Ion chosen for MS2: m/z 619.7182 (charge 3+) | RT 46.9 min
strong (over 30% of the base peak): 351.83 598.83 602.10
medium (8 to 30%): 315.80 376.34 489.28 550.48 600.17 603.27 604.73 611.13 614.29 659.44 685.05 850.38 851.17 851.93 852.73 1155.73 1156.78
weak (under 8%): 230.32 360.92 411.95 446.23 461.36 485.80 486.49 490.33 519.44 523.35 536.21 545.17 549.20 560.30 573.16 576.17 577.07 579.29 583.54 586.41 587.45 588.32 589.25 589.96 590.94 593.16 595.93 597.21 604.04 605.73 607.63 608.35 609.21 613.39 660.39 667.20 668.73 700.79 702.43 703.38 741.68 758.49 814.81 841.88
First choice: [+229.1629]-K[+229.1629]DPGNEVK[+42.0106]LK[+229.1629] - very strong, 99%
PTMs: a TMT 6/10/11-plex tag on the N-terminus, a TMT 6/10/11-plex tag on K1, acetylation on K8 and a TMT 6/10/11-plex tag on K10; Molecular formula: C75[13C]12H148N17[15N]3O23; Calculated mass: 1856.1340 Da; Error: -0.7 ppm; Share of listed intensity explained: 45%; Bonds covered: 7 of 9; Source protein: Enoyl-CoA delta isomerase 2 (ECI2, O75521); Position in protein: 55-64; Observed mass: 1856.133 Da; Residues whose order the peaks leave open: P3-N5
Marked peaks: y1 (376.34) | y2 (489.28) | y3 (659.44) | y4 (758.49) | y8 (1155.73) | b1 (587.45) | b2 (702.43) | b2^2 (351.83) | b5^2 (485.80) | b6^2 (550.48) | b7^2 (600.17) | b8^2 (685.05) | y2 iso1 (490.33) | y3 iso1 (660.39) | b2 iso1 (703.38) | y8 iso1 (1156.78)

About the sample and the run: Sample from Homo sapiens. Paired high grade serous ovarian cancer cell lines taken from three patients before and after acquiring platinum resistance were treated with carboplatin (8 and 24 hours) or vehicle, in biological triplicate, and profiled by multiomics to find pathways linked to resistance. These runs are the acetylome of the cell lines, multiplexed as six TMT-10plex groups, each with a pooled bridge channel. Cell lysates digested, acetyl-lysine peptides enriched with an antibody, TMT-10plex labelled with a pooled bridge channel, analysed by LC-MS/MS on an Orbitrap Fusion. Proteins were cut into peptides with trypsin. Fragmentation was carried out by CID, with Orbitrap Fusion as the instrument. Fragment tolerance: 0.5 m/z.